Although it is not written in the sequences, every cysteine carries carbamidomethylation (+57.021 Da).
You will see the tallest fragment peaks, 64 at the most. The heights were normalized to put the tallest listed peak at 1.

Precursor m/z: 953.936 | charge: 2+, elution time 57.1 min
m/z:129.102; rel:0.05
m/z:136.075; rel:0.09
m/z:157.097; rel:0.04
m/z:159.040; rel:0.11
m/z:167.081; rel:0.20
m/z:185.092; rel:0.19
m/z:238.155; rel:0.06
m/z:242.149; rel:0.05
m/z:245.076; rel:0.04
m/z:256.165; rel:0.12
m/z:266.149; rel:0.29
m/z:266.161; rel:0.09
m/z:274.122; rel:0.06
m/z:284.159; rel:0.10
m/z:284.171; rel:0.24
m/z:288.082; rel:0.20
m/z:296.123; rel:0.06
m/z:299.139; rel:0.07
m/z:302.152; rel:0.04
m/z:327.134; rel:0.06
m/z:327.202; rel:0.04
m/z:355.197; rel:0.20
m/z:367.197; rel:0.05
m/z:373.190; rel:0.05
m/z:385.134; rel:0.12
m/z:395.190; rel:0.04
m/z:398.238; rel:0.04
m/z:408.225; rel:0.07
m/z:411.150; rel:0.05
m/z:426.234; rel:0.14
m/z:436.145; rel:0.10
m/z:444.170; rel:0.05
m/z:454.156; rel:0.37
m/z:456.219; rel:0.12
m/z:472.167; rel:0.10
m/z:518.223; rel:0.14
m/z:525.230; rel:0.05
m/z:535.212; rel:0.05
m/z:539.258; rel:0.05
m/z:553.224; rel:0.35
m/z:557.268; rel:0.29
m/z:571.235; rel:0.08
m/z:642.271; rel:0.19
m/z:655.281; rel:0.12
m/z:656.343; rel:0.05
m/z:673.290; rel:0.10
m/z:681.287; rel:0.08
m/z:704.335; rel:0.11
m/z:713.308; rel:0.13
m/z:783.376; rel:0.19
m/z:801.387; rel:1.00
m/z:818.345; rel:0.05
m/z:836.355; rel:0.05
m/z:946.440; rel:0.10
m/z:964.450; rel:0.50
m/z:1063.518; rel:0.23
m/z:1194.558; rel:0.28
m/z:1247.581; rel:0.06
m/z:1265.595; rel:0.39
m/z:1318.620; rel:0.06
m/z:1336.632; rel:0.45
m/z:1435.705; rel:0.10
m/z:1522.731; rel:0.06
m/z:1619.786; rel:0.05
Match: (carb)-DEPSVAAMVYPFTGDHK 99%
Molecular formula: C84H123N21O28S | Intensity explained: 86% | Protein match: ATP-citrate synthase (ACLY, P53396) | Position in protein: 522-538 | Precursor neutral mass: 1905.857 Da | Order not fixed by the main ion series: G14-D15, H16-K17
Annotation:
m/z:129.102; rel:0.05; ion:y1-H2O
m/z:136.075; rel:0.09; ion:imm Y
m/z:157.097; rel:0.04; ion:int PS-CO
m/z:159.040; rel:0.11; ion:b1
m/z:167.081; rel:0.20; ion:int PS-H2O
m/z:185.092; rel:0.19; ion:int PS
m/z:238.155; rel:0.06; ion:none
m/z:242.149; rel:0.05; ion:int VAA
m/z:245.076; rel:0.04; ion:none
m/z:256.165; rel:0.12; ion:none
m/z:266.149; rel:0.29; ion:int PSV-H2O
m/z:266.161; rel:0.09; ion:y2-H2O
m/z:274.122; rel:0.06; ion:int AAM
m/z:284.159; rel:0.10; ion:int PSV
m/z:284.171; rel:0.24; ion:y2
m/z:288.082; rel:0.20; ion:b2
m/z:296.123; rel:0.06; ion:none
m/z:299.139; rel:0.07; ion:none
m/z:302.152; rel:0.04; ion:int AMV
m/z:327.134; rel:0.06; ion:none
m/z:327.202; rel:0.04; ion:none
m/z:355.197; rel:0.20; ion:int PSVA
m/z:367.197; rel:0.05; ion:none
m/z:373.190; rel:0.05; ion:int VAAM
m/z:385.134; rel:0.12; ion:b3
m/z:395.190; rel:0.04; ion:none
m/z:398.238; rel:0.04; ion:none
m/z:408.225; rel:0.07; ion:none
m/z:411.150; rel:0.05; ion:none
m/z:426.234; rel:0.14; ion:int PSVAA
m/z:436.145; rel:0.10; ion:none
m/z:444.170; rel:0.05; ion:a4
m/z:454.156; rel:0.37; ion:b4-H2O
m/z:456.219; rel:0.12; ion:y4
m/z:472.167; rel:0.10; ion:b4
m/z:518.223; rel:0.14; ion:int PFTGD
m/z:525.230; rel:0.05; ion:none
m/z:535.212; rel:0.05; ion:none
m/z:539.258; rel:0.05; ion:y5-H2O
m/z:553.224; rel:0.35; ion:b5-H2O
m/z:557.268; rel:0.29; ion:y5
m/z:571.235; rel:0.08; ion:b5
m/z:642.271; rel:0.19; ion:b6
m/z:655.281; rel:0.12; ion:int PFTGDH
m/z:656.343; rel:0.05; ion:none
m/z:673.290; rel:0.10; ion:none
m/z:681.287; rel:0.08; ion:none
m/z:704.335; rel:0.11; ion:y6
m/z:713.308; rel:0.13; ion:b7
m/z:783.376; rel:0.19; ion:y7-H2O
m/z:801.387; rel:1.00; ion:y7
m/z:818.345; rel:0.05; ion:none
m/z:836.355; rel:0.05; ion:none
m/z:946.440; rel:0.10; ion:y8-H2O
m/z:964.450; rel:0.50; ion:y8
m/z:1063.518; rel:0.23; ion:y9
m/z:1194.558; rel:0.28; ion:y10
m/z:1247.581; rel:0.06; ion:y11-H2O
m/z:1265.595; rel:0.39; ion:y11
m/z:1318.620; rel:0.06; ion:y12-H2O
m/z:1336.632; rel:0.45; ion:y12
m/z:1435.705; rel:0.10; ion:y13
m/z:1522.731; rel:0.06; ion:y14
m/z:1619.786; rel:0.05; ion:y15

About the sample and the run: This one is from Homo sapiens. Protein cleavage by trypsin. Peptide fragmentation: HCD.